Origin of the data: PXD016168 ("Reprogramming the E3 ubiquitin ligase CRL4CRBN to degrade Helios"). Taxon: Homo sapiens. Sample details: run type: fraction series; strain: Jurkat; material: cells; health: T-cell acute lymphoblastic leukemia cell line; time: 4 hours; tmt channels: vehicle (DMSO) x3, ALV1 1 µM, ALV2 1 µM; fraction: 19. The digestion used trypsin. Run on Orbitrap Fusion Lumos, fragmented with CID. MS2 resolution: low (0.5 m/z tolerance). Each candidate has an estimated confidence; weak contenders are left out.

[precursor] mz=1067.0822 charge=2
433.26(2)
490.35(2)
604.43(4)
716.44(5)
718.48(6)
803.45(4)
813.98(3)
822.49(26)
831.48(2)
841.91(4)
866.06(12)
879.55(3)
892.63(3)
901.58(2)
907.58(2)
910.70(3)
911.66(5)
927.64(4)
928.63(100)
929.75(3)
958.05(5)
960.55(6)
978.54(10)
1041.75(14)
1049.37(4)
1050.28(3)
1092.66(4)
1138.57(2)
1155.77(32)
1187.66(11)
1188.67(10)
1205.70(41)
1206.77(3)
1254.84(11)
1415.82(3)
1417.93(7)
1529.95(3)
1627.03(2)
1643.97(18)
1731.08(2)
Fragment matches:
ion	m/z
y2	433.26
y4	604.43
y5	718.48
y6	831.48
y7	928.63
y8	1041.75
y9	1155.77
y10	1254.84
y11	1417.93
y13	1643.97
y13++	822.49
y14	1731.08
y14++	866.06
y15++	901.58
y16++	958.05
b5	490.35
b7	716.44
b8	879.55
b9	978.54
b10	1092.66
b11	1205.70
b13	1415.82
y7-H2O	910.70
y7-NH3	911.66
y13-NH3	1627.03
y15-H2O++	892.63
b9-H2O	960.55
b11-H2O	1187.66
y7 M+1	929.75
b11 M+1	1206.77
Proposed peptides:
1) AFLASPEYVNLPINGNGK[+229.1629] [firm, 99%]
Theoretical neutral mass: 2132.1469 Da
Precursor error: +1.4 ppm
Backbone bonds with an ion: 13 of 17
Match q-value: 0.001
Protein: Glutathione S-transferase P (GSTP1, P09211)
Protein positions: 192-209
Protein's organism: Homo sapiens
Neutral mass: 2132.150 Da
Order taken from the database: A1-F2, P6-E7, G15-N16, G17-K18